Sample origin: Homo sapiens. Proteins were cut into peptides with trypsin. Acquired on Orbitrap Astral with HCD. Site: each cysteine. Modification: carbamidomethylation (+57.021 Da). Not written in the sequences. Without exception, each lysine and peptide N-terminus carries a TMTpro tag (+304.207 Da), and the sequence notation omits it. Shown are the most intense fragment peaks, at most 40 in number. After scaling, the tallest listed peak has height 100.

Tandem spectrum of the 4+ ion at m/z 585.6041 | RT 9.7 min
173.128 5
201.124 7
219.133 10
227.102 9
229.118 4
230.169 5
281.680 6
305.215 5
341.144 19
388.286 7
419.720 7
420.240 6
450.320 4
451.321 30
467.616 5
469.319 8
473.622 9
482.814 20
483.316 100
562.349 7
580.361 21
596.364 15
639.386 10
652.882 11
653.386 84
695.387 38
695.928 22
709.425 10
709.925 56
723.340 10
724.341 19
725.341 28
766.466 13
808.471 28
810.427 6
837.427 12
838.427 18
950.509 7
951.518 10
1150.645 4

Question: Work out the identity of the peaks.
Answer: 451.321 y1 +K; 580.361 y2 +E; 695.387 y3 +D; 808.471 y4 +L; 420.240 b1 +D; 483.316 b3++ +LK; 596.364 b5++ +PE; 653.386 b6++ +N; 709.925 b7++ +L; 766.466 b8++ +L; 562.349 y2-H2O; 281.680 y2-H2O++; 201.124 internal LD-CO; 227.102 internal PE; 229.118 internal LD; 341.144 internal PEN; 305.215 whole tag

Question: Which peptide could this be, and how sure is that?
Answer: DLKPENLLLDEK (99%)

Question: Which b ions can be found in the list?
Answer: b1, b3, b5, b6, b7 and b8.